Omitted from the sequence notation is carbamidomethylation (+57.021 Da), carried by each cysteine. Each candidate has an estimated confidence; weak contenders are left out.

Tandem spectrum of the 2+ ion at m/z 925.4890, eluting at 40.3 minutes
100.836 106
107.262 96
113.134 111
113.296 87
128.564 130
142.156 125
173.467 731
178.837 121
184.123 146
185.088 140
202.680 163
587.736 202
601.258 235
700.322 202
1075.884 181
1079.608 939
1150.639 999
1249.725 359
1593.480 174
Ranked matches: {"EDVAWVAPITDSPKPPK": "60%"}
Measured neutral mass: 1848.963 Da
Identified fragments: 1079.61 y(10), 1150.64 y(11), 1249.73 y(12), 601.26 b(5), 700.32 b(6)

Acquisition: Sample from Schizosaccharomyces japonicus. Experimental condition: material: vegetative cells; genotype: parental strain (untagged); treatment: no bait (parental control); extract: streptavidin enrichment of biotinylated proteins. Protease: trypsin. Spectra from Orbitrap Fusion, fragmentation method HCD.